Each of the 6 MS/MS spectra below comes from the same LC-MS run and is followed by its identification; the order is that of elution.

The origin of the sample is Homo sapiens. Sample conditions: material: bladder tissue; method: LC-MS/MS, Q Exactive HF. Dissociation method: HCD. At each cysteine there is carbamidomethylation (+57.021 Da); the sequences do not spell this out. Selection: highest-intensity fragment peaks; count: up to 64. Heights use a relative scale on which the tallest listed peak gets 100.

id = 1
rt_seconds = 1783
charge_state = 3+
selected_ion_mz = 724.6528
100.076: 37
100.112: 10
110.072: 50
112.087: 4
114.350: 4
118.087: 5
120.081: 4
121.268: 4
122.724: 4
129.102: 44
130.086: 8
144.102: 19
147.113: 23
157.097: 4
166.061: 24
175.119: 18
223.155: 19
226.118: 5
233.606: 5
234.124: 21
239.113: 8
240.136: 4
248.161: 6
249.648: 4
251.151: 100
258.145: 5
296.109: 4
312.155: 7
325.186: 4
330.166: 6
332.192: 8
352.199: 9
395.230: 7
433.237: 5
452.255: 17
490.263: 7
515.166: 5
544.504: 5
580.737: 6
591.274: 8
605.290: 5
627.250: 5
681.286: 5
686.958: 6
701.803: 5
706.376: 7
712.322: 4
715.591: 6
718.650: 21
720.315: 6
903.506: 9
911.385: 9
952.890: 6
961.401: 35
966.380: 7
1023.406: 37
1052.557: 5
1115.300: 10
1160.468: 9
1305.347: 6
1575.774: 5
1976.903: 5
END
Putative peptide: LHTSTAMAAQHGMDDDGTGQK
How sure: 0.99
Calculated mass: 2170.9372 Da; Taxon: Homo sapiens
Peak labels: {"110.072": "Imm-H", "129.102": "y1-H2O", "130.086": "y1-NH3", "147.113": "y1", "223.155": "a2", "239.113": "int(HT)", "251.151": "b2", "258.145": "y2-NH3", "332.192": "y3", "352.199": "b3", "433.237": "y4", "490.263": "y5", "580.737": "y11++", "605.290": "y6", "686.958": "y20+++", "718.650": "parent-H2O+++", "720.315": "y7", "952.890": "y19-NH3++", "961.401": "y19++", "966.380": "y9", "1023.406": "y10", "1160.468": "y11"}

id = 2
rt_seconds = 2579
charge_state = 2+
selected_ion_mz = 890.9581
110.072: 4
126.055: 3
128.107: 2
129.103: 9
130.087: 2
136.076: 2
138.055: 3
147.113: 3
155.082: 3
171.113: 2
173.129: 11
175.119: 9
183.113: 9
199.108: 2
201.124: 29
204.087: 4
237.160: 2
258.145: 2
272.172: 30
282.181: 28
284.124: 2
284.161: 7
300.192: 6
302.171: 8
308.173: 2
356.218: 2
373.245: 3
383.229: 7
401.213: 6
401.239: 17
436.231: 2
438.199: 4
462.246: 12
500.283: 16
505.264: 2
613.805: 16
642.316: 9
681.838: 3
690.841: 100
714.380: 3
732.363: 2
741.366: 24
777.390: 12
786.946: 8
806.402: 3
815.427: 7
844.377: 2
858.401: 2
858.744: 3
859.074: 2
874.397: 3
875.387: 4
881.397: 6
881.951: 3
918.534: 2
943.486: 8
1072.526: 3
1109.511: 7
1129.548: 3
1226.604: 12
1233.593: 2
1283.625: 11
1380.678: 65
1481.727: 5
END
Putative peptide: VTVTPGPGEQTVDVEPR
How sure: 0.99
Calculated mass: 1779.9003 Da; Taxon: Homo sapiens
Peak labels: {"155.082": "int(PG)", "171.113": "int(TP-CO)", "173.129": "a2", "175.119": "y1", "183.113": "b2-H2O", "199.108": "int(TP)", "201.124": "b2", "272.172": "y2", "282.181": "b3-H2O", "284.124": "int(PGE)", "284.161": "int(TVT-H2O)", "300.192": "b3", "302.171": "int(TVT)", "373.245": "a4", "383.229": "b4-H2O", "401.213": "y3", "401.239": "b4", "438.199": "int(PGPGE)", "500.283": "y4", "613.805": "y11++", "642.316": "y12++", "681.838": "y13-H2O++", "690.841": "y13++", "714.380": "y6", "732.363": "y14-H2O++", "741.366": "y14++", "815.427": "y7", "881.951": "parent-H2O++", "943.486": "y8", "1072.526": "y9", "1129.548": "y10", "1226.604": "y11", "1283.625": "y12", "1481.727": "y14"}

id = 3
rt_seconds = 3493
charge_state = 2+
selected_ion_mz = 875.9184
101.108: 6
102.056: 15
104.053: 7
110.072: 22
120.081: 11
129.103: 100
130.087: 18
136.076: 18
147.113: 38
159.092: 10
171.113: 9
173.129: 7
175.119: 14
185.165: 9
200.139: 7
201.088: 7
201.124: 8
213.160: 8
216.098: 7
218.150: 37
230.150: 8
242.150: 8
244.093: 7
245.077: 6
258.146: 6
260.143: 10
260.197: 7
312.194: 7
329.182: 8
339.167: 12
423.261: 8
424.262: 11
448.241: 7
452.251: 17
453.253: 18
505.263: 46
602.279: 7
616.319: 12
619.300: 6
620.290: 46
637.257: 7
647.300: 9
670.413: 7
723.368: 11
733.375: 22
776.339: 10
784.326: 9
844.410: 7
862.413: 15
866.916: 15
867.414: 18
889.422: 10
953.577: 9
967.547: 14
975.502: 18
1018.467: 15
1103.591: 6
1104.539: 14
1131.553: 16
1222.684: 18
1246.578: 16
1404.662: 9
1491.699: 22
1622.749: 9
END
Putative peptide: KMSGGWELELN[Deamidated]GTEAK
How sure: 0.99
Calculated mass: 1749.8244 Da; Taxon: Homo sapiens
Peak labels: {"101.108": "a1", "102.056": "Imm-E", "104.053": "Imm-M", "129.103": "y1-H2O", "130.087": "y1-NH3", "147.113": "y1", "159.092": "Imm-W", "200.139": "y2-H2O", "201.088": "int(EA)", "201.124": "y2-NH3", "218.150": "y2", "260.143": "b2", "329.182": "y3-H2O", "448.241": "y4", "505.263": "y5", "602.279": "y6-H2O", "619.300": "a6", "620.290": "y6", "647.300": "b6", "733.375": "y7", "776.339": "b7", "844.410": "y8-H2O", "862.413": "y8", "866.916": "parent-H2O++", "867.414": "parent-NH3++", "889.422": "b8", "975.502": "y9", "1018.467": "b9", "1104.539": "y10", "1131.553": "b10", "1246.578": "b11", "1404.662": "b13", "1491.699": "y14", "1622.749": "y15"}

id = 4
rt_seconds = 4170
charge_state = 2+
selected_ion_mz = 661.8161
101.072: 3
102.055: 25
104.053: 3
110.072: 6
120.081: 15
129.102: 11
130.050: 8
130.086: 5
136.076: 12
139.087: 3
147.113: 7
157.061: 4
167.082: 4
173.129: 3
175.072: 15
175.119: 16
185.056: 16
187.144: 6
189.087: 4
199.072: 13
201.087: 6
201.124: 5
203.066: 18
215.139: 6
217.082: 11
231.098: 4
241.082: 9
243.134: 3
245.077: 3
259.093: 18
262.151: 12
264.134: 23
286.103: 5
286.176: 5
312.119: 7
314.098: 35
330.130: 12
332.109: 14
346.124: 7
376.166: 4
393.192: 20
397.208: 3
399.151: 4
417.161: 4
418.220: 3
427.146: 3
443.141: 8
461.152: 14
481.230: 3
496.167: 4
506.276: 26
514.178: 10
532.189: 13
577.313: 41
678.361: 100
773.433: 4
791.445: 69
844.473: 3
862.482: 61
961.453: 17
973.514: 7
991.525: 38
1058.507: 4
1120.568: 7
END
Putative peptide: DSEEALTALMSR
How sure: 0.99
Calculated mass: 1321.6184 Da; Taxon: Homo sapiens
Peak labels: {"102.055": "Imm-E", "104.053": "Imm-M", "175.072": "a2", "175.119": "y1", "185.056": "b2-H2O", "187.144": "int(LT-CO)", "189.087": "int(SE-CO)", "199.072": "int(SE-H2O)", "201.087": "int(EA)", "203.066": "b2", "215.139": "int(LT)", "217.082": "int(SE)", "231.098": "int(EE-CO)", "241.082": "int(EE-H2O)", "259.093": "int(EE)", "262.151": "y2", "286.176": "int(ALT)", "312.119": "int(EEA-H2O)", "314.098": "b3-H2O", "330.130": "int(EEA)", "332.109": "b3", "346.124": "int(SEE)", "376.166": "y3-NH3", "393.192": "y3", "417.161": "int(SEEA)", "443.141": "b4-H2O", "461.152": "b4", "506.276": "y4", "514.178": "b5-H2O", "532.189": "b5", "577.313": "y5", "678.361": "y6", "773.433": "y7-H2O", "791.445": "y7", "844.473": "y8-H2O", "862.482": "y8", "973.514": "y9-H2O", "991.525": "y9", "1120.568": "y10"}

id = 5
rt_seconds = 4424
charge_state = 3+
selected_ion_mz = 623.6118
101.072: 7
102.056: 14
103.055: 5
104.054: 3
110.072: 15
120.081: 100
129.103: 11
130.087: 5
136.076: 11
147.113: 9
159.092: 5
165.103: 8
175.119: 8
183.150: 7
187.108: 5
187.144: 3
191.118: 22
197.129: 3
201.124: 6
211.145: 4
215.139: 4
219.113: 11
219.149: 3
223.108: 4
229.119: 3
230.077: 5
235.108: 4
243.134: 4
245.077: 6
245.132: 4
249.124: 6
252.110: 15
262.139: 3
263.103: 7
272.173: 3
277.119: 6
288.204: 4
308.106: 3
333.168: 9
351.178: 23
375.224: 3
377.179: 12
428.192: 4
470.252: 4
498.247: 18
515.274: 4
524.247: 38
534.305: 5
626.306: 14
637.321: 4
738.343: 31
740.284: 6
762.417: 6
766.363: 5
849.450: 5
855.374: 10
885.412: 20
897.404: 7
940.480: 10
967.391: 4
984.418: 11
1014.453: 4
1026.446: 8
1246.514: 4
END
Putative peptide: HNVFQNDEFDVFSRD
How sure: 0.99
Calculated mass: 1867.8125 Da; Taxon: Homo sapiens
Peak labels: {"101.072": "Imm-Q", "102.056": "Imm-E", "110.072": "Imm-H", "120.081": "Imm-F", "230.077": "int(ND)", "235.108": "int(FS)", "245.077": "int(DE)", "249.124": "int(EF-CO)", "252.110": "b2", "263.103": "int(FD)", "277.119": "int(EF)", "333.168": "b3-H2O", "351.178": "b3", "377.179": "y3", "428.192": "b7++", "470.252": "a4", "498.247": "b4", "524.247": "y4", "626.306": "b5", "738.343": "y6", "855.374": "b7", "885.412": "y7", "967.391": "b8-NH3", "984.418": "b8", "1014.453": "y8", "1246.514": "b10"}

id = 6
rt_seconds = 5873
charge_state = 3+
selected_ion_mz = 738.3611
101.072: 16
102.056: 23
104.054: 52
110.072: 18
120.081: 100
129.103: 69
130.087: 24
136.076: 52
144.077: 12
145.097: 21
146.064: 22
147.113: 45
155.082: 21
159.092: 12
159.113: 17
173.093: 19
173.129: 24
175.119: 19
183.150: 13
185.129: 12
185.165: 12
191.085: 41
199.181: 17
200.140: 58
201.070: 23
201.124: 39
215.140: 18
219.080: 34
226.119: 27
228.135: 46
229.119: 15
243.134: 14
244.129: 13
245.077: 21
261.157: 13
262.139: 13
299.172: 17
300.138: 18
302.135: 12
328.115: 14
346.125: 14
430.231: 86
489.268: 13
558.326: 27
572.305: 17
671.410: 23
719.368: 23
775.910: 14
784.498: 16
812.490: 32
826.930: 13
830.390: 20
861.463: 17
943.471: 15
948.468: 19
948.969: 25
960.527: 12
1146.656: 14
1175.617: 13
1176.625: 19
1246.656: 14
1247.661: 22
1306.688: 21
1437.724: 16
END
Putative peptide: MSVDETLMCSFQILKPADK
How sure: 0.99
Calculated mass: 2212.0578 Da; Taxon: Homo sapiens
Peak labels: {"101.072": "Imm-Q", "102.056": "Imm-E", "104.054": "Imm-M", "120.081": "Imm-F", "129.103": "y1-H2O", "130.087": "y1-NH3", "147.113": "y1", "191.085": "a2", "201.070": "b2-H2O", "219.080": "b2", "244.129": "y2-H2O", "262.139": "y2", "300.138": "b3-H2O", "302.135": "int(SVD)", "328.115": "int(DET-H2O)", "346.125": "int(DET)", "430.231": "y4", "558.326": "y5", "671.410": "y6", "719.368": "y12++", "775.910": "y13++", "784.498": "y7", "948.468": "y16++", "948.969": "y16++ M+1", "1146.656": "y10", "1306.688": "y11", "1437.724": "y12"}